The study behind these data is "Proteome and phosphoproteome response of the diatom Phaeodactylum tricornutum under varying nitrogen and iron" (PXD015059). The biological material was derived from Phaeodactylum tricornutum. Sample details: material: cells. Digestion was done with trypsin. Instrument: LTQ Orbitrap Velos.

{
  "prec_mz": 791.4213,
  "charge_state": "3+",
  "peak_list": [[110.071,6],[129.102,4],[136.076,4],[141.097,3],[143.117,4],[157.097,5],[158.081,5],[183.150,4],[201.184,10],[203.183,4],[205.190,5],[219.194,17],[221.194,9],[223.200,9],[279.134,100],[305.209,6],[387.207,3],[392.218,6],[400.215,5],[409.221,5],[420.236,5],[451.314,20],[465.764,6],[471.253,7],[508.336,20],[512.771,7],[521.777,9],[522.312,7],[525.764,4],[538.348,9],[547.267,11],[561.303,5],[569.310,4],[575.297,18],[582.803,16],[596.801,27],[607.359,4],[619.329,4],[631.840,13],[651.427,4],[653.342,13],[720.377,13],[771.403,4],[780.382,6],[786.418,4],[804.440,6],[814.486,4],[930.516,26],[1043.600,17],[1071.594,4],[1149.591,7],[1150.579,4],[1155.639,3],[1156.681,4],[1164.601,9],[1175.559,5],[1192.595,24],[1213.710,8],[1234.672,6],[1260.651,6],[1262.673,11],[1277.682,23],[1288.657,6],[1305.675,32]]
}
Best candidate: [iTRAQ8plex]-EGQTPIIIGVAADSGC[Trioxidation]GK[iTRAQ8plex]
Probability correct: 0.35
Precursor neutral mass: 2371.242 Da
Fragment assignments: 451.31 -> y(1) | 508.34 -> y(2) | 619.33 -> b(3) | 720.38 -> b(4) | 930.52 -> b(6) | 1043.60 -> b(7) | 1156.68 -> b(8) | 1213.71 -> b(9) | 305.21 -> intact tag